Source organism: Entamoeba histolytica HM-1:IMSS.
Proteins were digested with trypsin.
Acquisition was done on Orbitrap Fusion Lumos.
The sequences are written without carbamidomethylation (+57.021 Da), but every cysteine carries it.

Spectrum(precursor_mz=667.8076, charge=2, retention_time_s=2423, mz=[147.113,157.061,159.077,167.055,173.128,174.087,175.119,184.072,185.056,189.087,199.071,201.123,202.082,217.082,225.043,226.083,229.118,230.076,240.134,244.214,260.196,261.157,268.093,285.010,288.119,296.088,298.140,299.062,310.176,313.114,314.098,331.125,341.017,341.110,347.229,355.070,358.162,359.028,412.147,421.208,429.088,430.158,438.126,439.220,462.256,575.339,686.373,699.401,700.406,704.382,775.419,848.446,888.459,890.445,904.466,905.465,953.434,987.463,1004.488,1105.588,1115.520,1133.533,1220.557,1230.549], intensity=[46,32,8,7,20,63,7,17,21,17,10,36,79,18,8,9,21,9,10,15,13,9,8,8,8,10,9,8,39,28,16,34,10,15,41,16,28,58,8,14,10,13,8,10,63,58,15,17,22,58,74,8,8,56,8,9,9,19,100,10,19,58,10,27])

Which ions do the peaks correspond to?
{"147.113": "y1 +K", "260.196": "y2 +L", "347.229": "y3 +S", "462.256": "y4 +D", "575.339": "y5 +I", "704.382": "y6 +E", "775.419": "y7 +A", "890.445": "y8 +D", "1004.488": "y9 +N", "1133.533": "y10 +E", "1220.557": "y11 +S", "202.082": "b2 +NS", "331.125": "b3 +E", "686.373": "y6-H2O", "987.463": "y9-NH3", "1115.520": "y10-H2O", "184.072": "b2-H2O", "185.056": "b2-NH3", "313.114": "b3-H2O", "314.098": "b3-NH3", "174.087": "a2", "173.128": "SL-CO internal", "189.087": "SE-CO internal", "199.071": "SE-H2O internal", "201.123": "SL internal", "217.082": "SE internal", "229.118": "ID internal", "230.076": "ND internal", "358.162": "EID internal", "430.158": "ENDA internal"}

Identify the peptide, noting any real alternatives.
NSENDAEIDSLK, probability 99%

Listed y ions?
y1, y2, y3, y4, y5, y6, y7, y8, y9, y10 and y11.

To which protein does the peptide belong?
Myosin heavy chain (EHI_110180, C4LU72), residues 1745 to 1756.